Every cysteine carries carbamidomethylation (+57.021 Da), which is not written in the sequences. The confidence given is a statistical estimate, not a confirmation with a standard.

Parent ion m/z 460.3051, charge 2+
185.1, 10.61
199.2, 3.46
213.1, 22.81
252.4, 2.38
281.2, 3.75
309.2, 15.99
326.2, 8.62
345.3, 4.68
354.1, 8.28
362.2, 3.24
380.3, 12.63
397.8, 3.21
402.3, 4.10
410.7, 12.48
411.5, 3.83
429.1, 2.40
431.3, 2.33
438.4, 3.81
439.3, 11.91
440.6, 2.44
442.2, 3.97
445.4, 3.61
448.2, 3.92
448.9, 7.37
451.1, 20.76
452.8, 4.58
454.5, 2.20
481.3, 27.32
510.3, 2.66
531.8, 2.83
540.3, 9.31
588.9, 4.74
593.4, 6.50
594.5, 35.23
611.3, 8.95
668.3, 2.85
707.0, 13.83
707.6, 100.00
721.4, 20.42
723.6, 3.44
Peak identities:
mz,ion
309.2,y3 +GAR[Label:13C(6)]
380.3,y4 +A
481.3,y5 +T
594.5,y6 +I
707.6,y7 +I
354.1,y7²⁺
213.1,b2 +LV
326.2,b3 +I
439.3,b4 +I
540.3,b5 +T
611.3,b6 +A
668.3,b7 +G
362.2,y4-H2O
593.4,b6-H2O
721.4,b8-H2O
185.1,a2
451.1,parent-H2O²⁺
Candidates:
  LVIITAGAR[Label:13C(6)] (very strong, 99%)
Monoisotopic mass: 918.5958 Da | Share of listed intensity explained: 76% | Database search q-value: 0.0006

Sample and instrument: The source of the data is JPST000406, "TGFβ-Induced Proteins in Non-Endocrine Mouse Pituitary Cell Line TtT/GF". The sample was sourced from Mus musculus. Conditions of this sample: strain: TtT/GF; material: cultured cells; silac mix: vehicle (light) and SB431542 TGFβ receptor I inhibitor (heavy); fraction: fraction 13. Proteins were proteolysed with trypsin. Instrument = LTQ Orbitrap. Expect fragment mass errors of up to 0.5 m/z.